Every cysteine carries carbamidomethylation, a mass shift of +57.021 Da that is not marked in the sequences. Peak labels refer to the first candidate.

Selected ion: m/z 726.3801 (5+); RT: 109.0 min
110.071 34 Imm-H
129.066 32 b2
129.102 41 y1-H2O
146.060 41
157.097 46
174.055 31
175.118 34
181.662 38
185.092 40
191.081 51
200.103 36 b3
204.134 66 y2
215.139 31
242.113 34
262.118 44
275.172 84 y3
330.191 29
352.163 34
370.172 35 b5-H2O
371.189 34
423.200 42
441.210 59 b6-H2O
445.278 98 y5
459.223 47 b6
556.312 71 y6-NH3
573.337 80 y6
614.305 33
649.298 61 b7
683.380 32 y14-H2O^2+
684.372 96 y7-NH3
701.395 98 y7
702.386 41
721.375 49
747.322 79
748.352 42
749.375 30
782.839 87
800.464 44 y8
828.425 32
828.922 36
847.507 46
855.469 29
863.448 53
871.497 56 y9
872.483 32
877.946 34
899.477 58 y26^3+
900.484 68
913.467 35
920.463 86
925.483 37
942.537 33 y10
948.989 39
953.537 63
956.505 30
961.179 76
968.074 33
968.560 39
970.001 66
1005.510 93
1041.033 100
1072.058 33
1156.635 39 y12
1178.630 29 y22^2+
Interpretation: AGASTAW[Trp->Kynurenin]VPSPTAATLHALHYHQVDVAAVQQGLAGK
Estimated confidence: 40%
Other contenders: none of these (confidence 60%)

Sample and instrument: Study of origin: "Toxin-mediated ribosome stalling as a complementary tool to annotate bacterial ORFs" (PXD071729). The sample was taken from Mycobacterium tuberculosis H37Rv. Proteins were proteolysed with trypsin. The data come from Orbitrap Eclipse.